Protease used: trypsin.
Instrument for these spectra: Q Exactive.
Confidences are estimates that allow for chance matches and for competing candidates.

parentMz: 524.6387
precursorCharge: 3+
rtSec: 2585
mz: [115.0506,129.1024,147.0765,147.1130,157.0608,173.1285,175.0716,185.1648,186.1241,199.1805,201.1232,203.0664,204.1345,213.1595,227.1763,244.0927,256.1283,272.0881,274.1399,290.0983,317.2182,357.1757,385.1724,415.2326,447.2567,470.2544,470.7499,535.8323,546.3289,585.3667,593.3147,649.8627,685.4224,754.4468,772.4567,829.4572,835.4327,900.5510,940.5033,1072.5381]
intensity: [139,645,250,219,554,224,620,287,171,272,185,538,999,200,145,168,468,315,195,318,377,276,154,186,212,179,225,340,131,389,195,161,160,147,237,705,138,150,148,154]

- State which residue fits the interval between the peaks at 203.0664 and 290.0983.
  They sit 87.0319 apart, and that matches serine (S) (residue mass 87.0320).

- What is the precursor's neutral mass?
  Subtract 1.00728 from the m/z and multiply the result by 3: 1570.894 Da.

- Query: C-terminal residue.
  Lysine, written K.

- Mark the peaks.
  y1 at 147.1130, y2 at 204.1345, y3 at 317.2182, y7 at 772.4567, y8 at 900.5510, y10++ at 535.8323, y11++ at 585.3667, y13++ at 685.4224, b2 at 203.0664, b3 at 290.0983, y1-H2O at 129.1024, y2-H2O at 186.1241, y7-H2O at 754.4468, b3-H2O at 272.0881, b4-H2O at 385.1724, a2 at 175.0716, internal SL-CO at 173.1285, internal LV-CO at 185.1648, internal II-CO at 199.1805, internal SL at 201.1232, internal LV at 213.1595, internal II at 227.1763, internal EN at 244.0927

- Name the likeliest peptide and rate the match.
  SDSLVGLKENVIIGK
Posterior probability: 99%